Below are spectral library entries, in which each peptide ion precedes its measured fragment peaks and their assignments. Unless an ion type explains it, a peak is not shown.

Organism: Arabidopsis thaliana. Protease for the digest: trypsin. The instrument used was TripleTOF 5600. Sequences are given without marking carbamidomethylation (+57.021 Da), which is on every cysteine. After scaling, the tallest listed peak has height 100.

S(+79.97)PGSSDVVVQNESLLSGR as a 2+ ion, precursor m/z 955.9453
157.109 3 y1-H2O
224.105 9 b3-H3PO4
311.131 11 b4-H3PO4
319.172 19 y3
409.114 9 b4
432.254 9 y4
513.195 26 b6-H3PO4
545.350 9 y5
593.155 9 b6-H2O
612.266 16 b7-H3PO4
632.370 19 y6
711.329 24 b8-H3PO4
810.398 42 b9-H3PO4
875.462 13 y8
906.961 45 precursor-H3PO4^2+
947.424 11 precursor-NH3^2+
985.506 11 y9-H2O
986.477 10 y9-NH3
1003.514 77 y9
1036.446 6 b10
1102.589 100 y10
1133.433 6 b11-NH3
1150.498 6 b11
1201.656 56 y11
1300.730 17 y12
1381.638 6 b14-H3PO4
1415.750 25 y13
1461.615 9 b14-H2O
1502.773 13 y14
1589.817 31 y15
Match probability: 99%